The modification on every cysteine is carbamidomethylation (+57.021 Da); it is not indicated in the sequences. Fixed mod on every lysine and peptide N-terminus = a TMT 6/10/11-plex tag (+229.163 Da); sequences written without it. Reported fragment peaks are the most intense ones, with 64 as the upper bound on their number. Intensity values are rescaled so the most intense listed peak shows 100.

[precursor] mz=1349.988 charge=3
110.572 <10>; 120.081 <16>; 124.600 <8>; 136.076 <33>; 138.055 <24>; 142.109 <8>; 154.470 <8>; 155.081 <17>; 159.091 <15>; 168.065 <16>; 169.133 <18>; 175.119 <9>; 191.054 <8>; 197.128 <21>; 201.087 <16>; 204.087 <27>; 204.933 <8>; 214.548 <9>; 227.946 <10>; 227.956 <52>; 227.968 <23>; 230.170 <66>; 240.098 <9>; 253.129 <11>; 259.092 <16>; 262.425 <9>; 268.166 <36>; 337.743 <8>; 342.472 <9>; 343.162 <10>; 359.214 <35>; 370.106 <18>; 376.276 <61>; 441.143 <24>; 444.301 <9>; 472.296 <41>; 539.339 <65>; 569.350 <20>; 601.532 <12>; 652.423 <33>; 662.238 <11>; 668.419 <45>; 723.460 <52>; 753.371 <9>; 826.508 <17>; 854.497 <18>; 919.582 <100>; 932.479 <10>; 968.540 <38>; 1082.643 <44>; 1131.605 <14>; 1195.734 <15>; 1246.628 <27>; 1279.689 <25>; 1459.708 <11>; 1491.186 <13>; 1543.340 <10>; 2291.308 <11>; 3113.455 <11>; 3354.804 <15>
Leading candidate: ELPVWNYDGSSCYQAEGSNSDTYLYPVAIYK
Certainty: almost certain
Chemical formula: C178[13C]8H269N39[15N]2O58S
Monoisotopic mass: 4046.9290 Da
Intensity explained: 63%
Backbone bonds with an ion: 15 of 30
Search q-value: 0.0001
Precursor neutral mass: 4046.942 Da
Peak assignments:
110.572 <10> [?]; 120.081 <16> [?]; 124.600 <8> [?]; 136.076 <33> [immonium Y]; 138.055 <24> [?]; 142.109 <8> [?]; 154.470 <8> [?]; 155.081 <17> [?]; 159.091 <15> [immonium W]; 168.065 <16> [?]; 169.133 <18> [internal PV-CO]; 175.119 <9> [?]; 191.054 <8> [?]; 197.128 <21> [internal PV]; 201.087 <16> [internal AE]; 204.087 <27> [?]; 204.933 <8> [?]; 214.548 <9> [?]; 227.946 <10> [?]; 227.956 <52> [?]; 227.968 <23> [?]; 230.170 <66> [cleaved tag]; 240.098 <9> [?]; 253.129 <11> [?]; 259.092 <16> [?]; 262.425 <9> [?]; 268.166 <36> [internal PVA]; 337.743 <8> [?]; 342.472 <9> [?]; 343.162 <10> [?]; 359.214 <35> [b1]; 370.106 <18> [?]; 376.276 <61> [y1]; 441.143 <24> [?]; 444.301 <9> [a2]; 472.296 <41> [b2]; 539.339 <65> [y2]; 569.350 <20> [b3]; 601.532 <12> [?]; 652.423 <33> [y3]; 662.238 <11> [?]; 668.419 <45> [b4]; 723.460 <52> [y4]; 753.371 <9> [?]; 826.508 <17> [a5]; 854.497 <18> [b5]; 919.582 <100> [y6]; 932.479 <10> [?]; 968.540 <38> [b6]; 1082.643 <44> [y7]; 1131.605 <14> [b7]; 1195.734 <15> [y8]; 1246.628 <27> [b8]; 1279.689 <25> [?]; 1459.708 <11> [b11-H2O]; 1491.186 <13> [?]; 1543.340 <10> [?]; 2291.308 <11> [?]; 3113.455 <11> [?]; 3354.804 <15> [?]

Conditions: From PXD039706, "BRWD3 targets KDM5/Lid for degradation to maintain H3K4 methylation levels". Species of origin: Drosophila melanogaster. Recorded for this sample: material: embryos; time: 18-24 h after egg laying; extract: anti-HA immunoprecipitation; mixed conditions: BRWD3-HA IP and Oregon-R control IP, 3 replicates each. The protease here was trypsin. Fragmentation by HCD; spectra measured on Orbitrap Fusion.